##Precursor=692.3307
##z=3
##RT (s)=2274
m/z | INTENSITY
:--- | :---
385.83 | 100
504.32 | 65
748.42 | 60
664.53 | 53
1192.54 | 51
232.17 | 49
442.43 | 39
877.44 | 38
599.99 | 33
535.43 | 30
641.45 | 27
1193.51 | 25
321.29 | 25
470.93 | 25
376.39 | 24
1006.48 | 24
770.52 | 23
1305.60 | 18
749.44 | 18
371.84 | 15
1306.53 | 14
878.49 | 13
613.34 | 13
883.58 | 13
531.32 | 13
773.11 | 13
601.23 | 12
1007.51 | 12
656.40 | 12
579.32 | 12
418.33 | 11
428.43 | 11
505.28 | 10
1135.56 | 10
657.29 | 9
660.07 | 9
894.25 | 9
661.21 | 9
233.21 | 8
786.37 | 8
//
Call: [iTRAQ8plex]-AQHEIGEEEGC[Carbamidomethyl]LQDR (near certain, 99%)
PTMs: an iTRAQ 8-plex tag on the N-terminus and carbamidomethylation on C11
Elemental formula: C77[13C]7H135N26[15N]O32S
Matched intensity: 84%
Backbone bonds with an ion: 11 of 14
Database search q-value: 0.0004
Stretches of unproven order: G10-C11, Q13-R15
Labelled peaks: 385.83 is b4(2+) | 504.32 is b2 | 748.42 is y6 | 664.53 is b9(2+) | 1192.54 is y10 | 442.43 is b5(2+) | 877.44 is y7 | 599.99 is b8(2+) | 535.43 is b7(2+) | 641.45 is b3 | 1193.51 is y10 M+1 | 321.29 is b3(2+) | 470.93 is b6(2+) | 376.39 is b1 | 1006.48 is y8 | 770.52 is b4 | 1305.60 is y11 | 749.44 is y6 M+1 | 1306.53 is y11 M+1 | 878.49 is y7 M+1 | 613.34 is a3 | 883.58 is b5 | 531.32 is y4 | 773.11 is b11(2+) | 1007.51 is y8 M+1 | 418.33 is y3 | 505.28 is b2 M+1 | 1135.56 is y9 | 786.37 is y13(2+)

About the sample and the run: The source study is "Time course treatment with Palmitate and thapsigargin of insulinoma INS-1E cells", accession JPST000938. The sample material stems from Rattus rattus. Sample details: material: INS-1E insulinoma cells; strain: INS-1E. Protein cleavage by trypsin. Spectra were recorded on LTQ Orbitrap Velos using CID fragmentation. Fragment masses are of low resolution, good to about 0.5 m/z.